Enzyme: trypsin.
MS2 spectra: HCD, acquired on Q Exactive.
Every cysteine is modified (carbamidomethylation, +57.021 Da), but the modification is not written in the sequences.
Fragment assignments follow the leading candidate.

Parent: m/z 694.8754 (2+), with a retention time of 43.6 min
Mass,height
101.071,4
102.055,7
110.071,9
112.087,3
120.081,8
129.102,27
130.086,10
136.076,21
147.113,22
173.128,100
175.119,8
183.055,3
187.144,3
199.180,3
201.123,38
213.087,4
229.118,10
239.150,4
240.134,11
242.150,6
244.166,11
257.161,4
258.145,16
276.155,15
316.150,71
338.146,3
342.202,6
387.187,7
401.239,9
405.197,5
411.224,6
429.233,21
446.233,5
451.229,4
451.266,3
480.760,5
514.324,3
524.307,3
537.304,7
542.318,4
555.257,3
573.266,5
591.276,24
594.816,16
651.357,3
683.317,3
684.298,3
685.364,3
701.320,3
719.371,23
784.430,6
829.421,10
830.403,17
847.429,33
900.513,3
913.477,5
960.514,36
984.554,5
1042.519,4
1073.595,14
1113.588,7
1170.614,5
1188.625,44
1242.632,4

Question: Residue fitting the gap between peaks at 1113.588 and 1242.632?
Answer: A residue mass of 129.043, that of glutamate (E), matches the observed gap of 129.044.

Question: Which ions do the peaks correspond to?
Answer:
m/z 147.113: y1 +K
m/z 276.155: y2 +E
m/z 405.197: y3 +E
m/z 591.276: y4 +W
m/z 719.371: y5 +K
m/z 847.429: y6 +Q
m/z 960.514: y7 +I
m/z 480.760: y7^2+
m/z 1073.595: y8 +L
m/z 537.304: y8^2+
m/z 1188.625: y9 +D
m/z 594.816: y9^2+
m/z 651.357: y10^2+ +I
m/z 201.123: b2 +SI
m/z 316.150: b3 +D
m/z 429.233: b4 +L
m/z 542.318: b5 +I
m/z 984.554: b8 +QKW
m/z 1113.588: b9 +E
m/z 1242.632: b10 +E
m/z 129.102: y1-H2O
m/z 130.086: y1-NH3
m/z 258.145: y2-H2O
m/z 387.187: y3-H2O
m/z 573.266: y4-H2O
m/z 829.421: y6-H2O
m/z 830.403: y6-NH3
m/z 1170.614: y9-H2O
m/z 411.224: b4-H2O
m/z 524.307: b5-H2O
m/z 173.128: a2
m/z 401.239: a4
m/z 514.324: a5
m/z 229.118: int ID
m/z 242.150: int IQ
m/z 257.161: int QK
m/z 342.202: int IDL
m/z 101.071: immonium Q
m/z 102.055: immonium E

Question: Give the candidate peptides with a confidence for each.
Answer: SIDLIQKWEEK [99%]

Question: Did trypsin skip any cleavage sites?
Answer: The enzyme failed to cut after K7, giving a count of 1.

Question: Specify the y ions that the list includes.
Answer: y1, y2, y3, y4, y5, y6, y7, y8, y9 and y10.

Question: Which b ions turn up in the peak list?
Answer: b2, b3, b4, b5, b8, b9 and b10.

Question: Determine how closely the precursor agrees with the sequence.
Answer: The m/z calculates to 694.8746, so the error is +1.1 ppm.